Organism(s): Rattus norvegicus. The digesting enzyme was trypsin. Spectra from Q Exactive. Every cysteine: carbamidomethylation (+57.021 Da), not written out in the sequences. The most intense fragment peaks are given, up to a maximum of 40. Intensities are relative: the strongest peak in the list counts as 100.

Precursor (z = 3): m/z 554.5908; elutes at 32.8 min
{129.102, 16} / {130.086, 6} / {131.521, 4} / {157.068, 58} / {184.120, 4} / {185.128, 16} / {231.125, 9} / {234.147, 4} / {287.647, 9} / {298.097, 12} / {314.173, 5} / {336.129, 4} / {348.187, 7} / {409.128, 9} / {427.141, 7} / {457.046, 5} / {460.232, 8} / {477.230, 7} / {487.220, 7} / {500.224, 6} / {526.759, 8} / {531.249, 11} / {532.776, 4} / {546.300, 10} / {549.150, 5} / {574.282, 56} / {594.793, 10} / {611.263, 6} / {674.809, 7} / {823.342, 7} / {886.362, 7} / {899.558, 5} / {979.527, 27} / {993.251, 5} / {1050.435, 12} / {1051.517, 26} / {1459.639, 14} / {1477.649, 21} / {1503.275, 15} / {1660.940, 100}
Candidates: {"ALECHPDKHPENSK": "probable, 90%"}
PTMs: only the fixed ones | Error: -7.3 ppm | Organism: Rattus norvegicus | Precursor neutral mass: 1660.751 Da
Peak labels: 574.282 = y5; 1051.517 = y9; 1477.649 = y12; 185.128 = b2; 129.102 = y1-H2O; 1459.639 = y12-H2O; 594.793 = y10++; 287.647 = y5++; 409.128 = internal ECH-H2O; 477.230 = y4; 674.809 = y11++; 427.141 = internal ECH; 348.187 = y3; 823.342 = b7; 611.263 = b5; 130.086 = y1-NH3; 314.173 = b3; 234.147 = y2